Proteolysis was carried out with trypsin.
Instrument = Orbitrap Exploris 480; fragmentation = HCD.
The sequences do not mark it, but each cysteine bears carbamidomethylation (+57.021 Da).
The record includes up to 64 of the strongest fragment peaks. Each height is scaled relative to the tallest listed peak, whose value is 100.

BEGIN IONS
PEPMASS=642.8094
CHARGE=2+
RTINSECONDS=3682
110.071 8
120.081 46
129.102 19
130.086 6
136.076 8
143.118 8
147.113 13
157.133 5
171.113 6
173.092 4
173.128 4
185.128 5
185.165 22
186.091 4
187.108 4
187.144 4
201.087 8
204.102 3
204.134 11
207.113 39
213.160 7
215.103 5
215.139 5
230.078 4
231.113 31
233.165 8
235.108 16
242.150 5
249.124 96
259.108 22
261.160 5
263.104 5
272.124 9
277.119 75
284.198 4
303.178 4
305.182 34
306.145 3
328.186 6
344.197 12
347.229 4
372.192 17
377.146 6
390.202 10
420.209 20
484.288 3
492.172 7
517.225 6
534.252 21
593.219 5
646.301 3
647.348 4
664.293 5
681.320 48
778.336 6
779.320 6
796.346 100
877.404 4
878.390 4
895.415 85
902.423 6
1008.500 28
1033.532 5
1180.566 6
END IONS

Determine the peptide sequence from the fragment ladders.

A precursor at m/z 642.8094 with charge 2+ means a neutral mass of 1283.604 Da.

The y ladder begins at 19.018 (water plus a proton) and is read from the C-terminus:
y1 147.113: +128.095 = K
y2 204.134: +57.021 = G
y3 305.182: +101.048 = T
y4 420.209: +115.027 = D
y5 534.252: +114.043 = N
y6 681.320: +147.068 = F
y7 796.346: +115.026 = D
y8 895.415: +99.069 = V
y9 1008.500: +113.085 = L/I
Delta mass, final y ion to intact peptide (MH+): 276.11 = maybe E + F; order not shown

b series (read from the N-terminus; start 1.007, a proton):
b2 277.119: +276.112 = maybe E + F; order not shown
b3 390.202: +113.083 = L/I

From these steps alone: <gap 276.112>LVDFNDTGK. Read L as L or I.

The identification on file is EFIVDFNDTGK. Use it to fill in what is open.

276.112: EF, 276.111 by calculation
The whole peptide comes to 1283.603 Da, against 1283.604 measured.

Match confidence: secure
Fragment annotation:
m/z 120.081: imm F
m/z 129.102: y1-H2O
m/z 130.086: y1-NH3
m/z 147.113: y1
m/z 185.165: int(IV-CO)
m/z 187.108: y2-NH3
m/z 204.134: y2
m/z 213.160: int(IV)
m/z 215.103: int(VD)
m/z 230.078: int(ND)
m/z 233.165: int(FI-CO)
m/z 235.108: int(DF-CO)
m/z 249.124: a2
m/z 259.108: b2-H2O
m/z 261.160: int(FI)
m/z 263.104: int(DF)
m/z 277.119: b2
m/z 305.182: y3
m/z 328.186: int(IVD)
m/z 372.192: b3-H2O
m/z 377.146: int(DFN)
m/z 390.202: b3
m/z 420.209: y4
m/z 492.172: int(DFND)
m/z 517.225: y5-NH3
m/z 534.252: y5
m/z 664.293: y6-NH3
m/z 681.320: y6
m/z 778.336: y7-H2O
m/z 779.320: y7-NH3
m/z 796.346: y7
m/z 877.404: y8-H2O
m/z 878.390: y8-NH3
m/z 895.415: y8
m/z 1008.500: y9